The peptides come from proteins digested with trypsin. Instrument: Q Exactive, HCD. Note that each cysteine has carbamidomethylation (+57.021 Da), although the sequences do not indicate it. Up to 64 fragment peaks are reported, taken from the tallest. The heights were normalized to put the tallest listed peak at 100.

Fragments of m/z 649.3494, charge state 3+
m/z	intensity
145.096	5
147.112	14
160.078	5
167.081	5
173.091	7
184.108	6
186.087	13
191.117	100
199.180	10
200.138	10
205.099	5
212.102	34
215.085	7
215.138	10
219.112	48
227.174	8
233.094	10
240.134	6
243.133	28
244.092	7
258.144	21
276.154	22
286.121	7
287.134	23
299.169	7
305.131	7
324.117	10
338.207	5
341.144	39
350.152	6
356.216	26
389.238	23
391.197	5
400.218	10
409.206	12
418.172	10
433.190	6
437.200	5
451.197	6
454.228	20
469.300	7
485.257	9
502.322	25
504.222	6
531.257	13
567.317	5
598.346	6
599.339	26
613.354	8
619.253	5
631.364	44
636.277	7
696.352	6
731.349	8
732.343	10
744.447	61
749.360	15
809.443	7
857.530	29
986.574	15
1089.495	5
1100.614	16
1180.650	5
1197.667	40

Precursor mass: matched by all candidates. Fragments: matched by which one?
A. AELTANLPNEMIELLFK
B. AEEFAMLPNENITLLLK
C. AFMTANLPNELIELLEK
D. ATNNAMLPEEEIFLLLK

Answer: C
Counting the matched b and y ions gives 1 for A, 1 for B, 17 for C and 4 for D.

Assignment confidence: very strong
Assignments: 191.117 = a2, 744.447 = y6, 219.112 = b2, 631.364 = y5, 1197.667 = y10, 341.144 = internal PNE, 212.102 = internal PN, 857.530 = y7, 243.133 = internal EL, 356.216 = internal ELI, 599.339 = y10++, 502.322 = y4, 287.134 = internal TAN, 389.238 = y3, 276.154 = y2, 258.144 = y2-H2O, 454.228 = internal LPNE, 1100.614 = y9, 749.360 = b7, 986.574 = y8, 147.112 = y1, 186.087 = internal AN, 233.094 = internal MT, 215.138 = internal EL-CO, 199.180 = internal LI-CO, 418.172 = internal MTAN, 400.218 = internal TANL, 485.257 = internal ELIE, 227.174 = internal LI, 613.354 = y5-H2O, 731.349 = b7-H2O, 215.085 = internal MT-H2O, 244.092 = internal NE, 469.300 = internal LIEL, 173.091 = internal TA, 299.169 = internal ANL, 636.277 = b6, 350.152 = b3, 696.352 = internal PNELIE, 451.197 = b4, 184.108 = internal PN-CO, 504.222 = b5-H2O, 433.190 = b4-H2O, 1180.650 = y10-NH3, 619.253 = b6-NH3, 1089.495 = b10, 338.207 = internal ELI-H2O, 145.096 = internal TA-CO, 205.099 = internal MT-CO